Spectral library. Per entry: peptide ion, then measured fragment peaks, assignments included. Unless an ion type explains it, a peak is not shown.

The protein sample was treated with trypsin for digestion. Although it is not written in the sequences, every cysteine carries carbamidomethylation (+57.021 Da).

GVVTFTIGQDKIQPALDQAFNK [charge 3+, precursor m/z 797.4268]
(169.098, 88) int(PA)|(173.128, 86) int(VT-CO)|(187.144, 112) int(TI-CO)|(201.123, 231) int(VT)
(215.139, 139) int(TI)|(221.128, 96) int(TF-CO)|(226.119, 70) int(QP)|(244.129, 114) y2-NH3
(249.124, 80) int(TF)|(256.165, 200) b3|(261.156, 180) y2|(339.202, 131) b4-H2O
(357.214, 156) b4|(408.226, 111) y3|(429.209, 62) int(GQDK)|(479.259, 83) y4
(486.271, 106) b5-H2O|(502.264, 218) y9^2|(557.287, 91) y10-H2O^2|(590.298, 74) y5-NH3
(607.320, 179) y5|(700.395, 64) b7-H2O|(722.345, 185) y6|(835.431, 154) y7
(836.936, 303) y15^2|(885.477, 93) b9-H2O|(893.480, 220) y16^2|(906.468, 104) y8
(944.004, 223) y17^2|(944.503, 331) y17^2+i|(986.500, 98) y9-NH3|(1003.519, 999) y9
(1017.534, 224) y18^2|(1059.549, 82) y19-NH3^2|(1068.063, 252) y19^2|(1114.552, 185) y10-NH3
(1117.593, 70) y20^2|(1131.572, 143) y10|(1244.672, 129) y11|(1259.700, 111) b12
Probability correct: 99%

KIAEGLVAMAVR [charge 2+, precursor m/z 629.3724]
(101.108, 146) a1|(102.056, 111) imm E|(175.119, 301) y1|(242.187, 151) b2
(270.182, 87) int(GLV)|(274.188, 111) y2|(282.145, 94) int(EGL-H2O)|(300.156, 296) int(EGL)
(547.305, 165) y5|(646.370, 225) y6|(816.478, 339) y8|(945.521, 267) y9
(1016.556, 999) y10|(1129.638, 306) y11
Probability correct: 99%

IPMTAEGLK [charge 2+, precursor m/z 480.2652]
(70.066, 226) imm P|(74.061, 29) imm T|(84.081, 60) imm K-NH3|(86.097, 999) imm L/I
(102.055, 26) imm E|(104.053, 33) imm M|(129.102, 129) y1-H2O|(130.086, 46) y1-NH3
(143.118, 21) int(GL-CO)|(147.113, 116) y1|(159.076, 23) int(EG-CO)|(171.113, 18) int(GL)
(173.092, 38) int(TA)|(183.149, 49) a2|(187.071, 11) int(EG)|(201.106, 98) int(PM-CO)
(211.144, 45) b2|(229.098, 51) int(PM)|(260.200, 16) y2|(317.219, 33) y3
(414.715, 67) y8-H2O^2|(423.722, 473) y8^2|(446.262, 19) y4|(517.299, 36) y5
(618.345, 165) y6|(749.385, 131) y7
Probability correct: 99%

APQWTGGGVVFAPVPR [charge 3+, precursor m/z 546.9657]
(120.081, 773) imm F|(169.133, 363) int(PV-CO)|(175.119, 67) y1|(191.118, 141) int(FA-CO)
(197.128, 140) int(PV)|(219.113, 82) int(FA)|(219.149, 45) int(VF-CO)|(226.118, 64) int(PQ)
(234.650, 220) y4^2|(247.143, 52) int(VF)|(255.145, 132) y2-NH3|(272.172, 161) y2
(371.238, 39) y3|(468.293, 999) y4|(483.234, 37) b4|(539.330, 299) y5
(584.285, 42) b5|(686.399, 500) y6|(737.335, 39) b8-H2O|(755.348, 166) b8
(785.465, 95) y7|(826.423, 66) a9|(836.400, 68) b9-H2O|(854.413, 295) b9
(953.486, 183) b10
Probability correct: 99%